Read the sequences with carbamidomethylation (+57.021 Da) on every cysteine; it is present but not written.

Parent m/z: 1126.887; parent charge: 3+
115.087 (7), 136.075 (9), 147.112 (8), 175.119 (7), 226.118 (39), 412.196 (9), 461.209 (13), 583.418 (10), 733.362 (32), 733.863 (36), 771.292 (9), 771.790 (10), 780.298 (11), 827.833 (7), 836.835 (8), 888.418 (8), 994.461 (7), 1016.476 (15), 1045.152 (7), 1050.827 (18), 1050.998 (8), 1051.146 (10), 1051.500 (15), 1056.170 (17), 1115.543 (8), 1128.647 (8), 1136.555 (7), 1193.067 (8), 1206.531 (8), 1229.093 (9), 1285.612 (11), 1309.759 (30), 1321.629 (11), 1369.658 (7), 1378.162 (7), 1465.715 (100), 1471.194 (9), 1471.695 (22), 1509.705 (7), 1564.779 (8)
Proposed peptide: VLPQWNANANAVLYVTDGEAHVQVVNDNGDR, probability 90%
Modifications: none
Formula: C146H224N44O49
Calculated monoisotopic mass: 3377.6389 Da
Explained intensity: 31%
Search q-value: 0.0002
Specificity: one end was not made by the enzyme
Order not shown by the fragments: V1-L2, P3-Q4, N6-A7, N8-A9, N10-V12, Y14-D17, G18-H21, V24-D27, N28-D30
Peak labels: 175.119 = y1, 461.209 = y4, 888.418 = y8, 1016.476 = y9, 1115.543 = y10, 1509.705 = y14, 994.461 = y18 2+, 1050.998 = y19 2+, 1193.067 = y22 2+, 1285.612 = y24 2+, 1378.162 = y26 2+, 1471.194 = y27 2+, 1056.170 = y29 3+, 412.196 = int PQW, 136.075 = Imm-Y, 1051.500 = y19 2+ isotope, 1471.695 = y27 2+ isotope

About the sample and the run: Enzyme: trypsin. Spectra from Orbitrap Exploris 480, fragmentation method HCD.